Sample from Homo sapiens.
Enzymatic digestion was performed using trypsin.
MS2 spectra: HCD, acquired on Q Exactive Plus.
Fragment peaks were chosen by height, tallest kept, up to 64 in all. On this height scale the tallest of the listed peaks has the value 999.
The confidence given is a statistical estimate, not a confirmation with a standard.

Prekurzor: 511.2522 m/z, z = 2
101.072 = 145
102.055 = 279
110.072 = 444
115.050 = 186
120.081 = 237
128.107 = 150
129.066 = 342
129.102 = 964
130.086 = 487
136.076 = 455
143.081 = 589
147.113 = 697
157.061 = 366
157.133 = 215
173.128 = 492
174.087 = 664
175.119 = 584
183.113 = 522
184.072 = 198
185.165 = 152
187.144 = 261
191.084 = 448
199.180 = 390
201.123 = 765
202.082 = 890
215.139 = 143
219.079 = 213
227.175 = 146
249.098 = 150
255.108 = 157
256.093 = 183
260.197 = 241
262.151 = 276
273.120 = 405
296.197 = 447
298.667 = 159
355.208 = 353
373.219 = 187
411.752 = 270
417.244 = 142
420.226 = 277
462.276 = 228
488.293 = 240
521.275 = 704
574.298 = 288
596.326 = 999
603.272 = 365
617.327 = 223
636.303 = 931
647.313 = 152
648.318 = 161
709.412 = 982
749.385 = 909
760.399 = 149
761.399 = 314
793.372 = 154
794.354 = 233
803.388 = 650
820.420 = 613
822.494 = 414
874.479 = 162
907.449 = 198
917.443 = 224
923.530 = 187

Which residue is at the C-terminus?
Lysine [K].

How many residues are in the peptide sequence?
Peptide length = 9 residues.

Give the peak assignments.
147.113 y1 +K; 260.197 y2 +I; 420.226 y3 +C[Carbamidomethyl]; 521.275 y4 +T; 636.303 y5 +D; 749.385 y6 +L; 820.420 y7 +A; 907.449 y8 +S; 202.082 b2 +NS; 273.120 b3 +A; 129.102 y1-18; 130.086 y1-17; 803.388 y7-17; 184.072 b2-18; 255.108 b3-18; 256.093 b3-17; 174.087 a2

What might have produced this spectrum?
NSALDTC[Carbamidomethyl]IK
ID confidence: 99%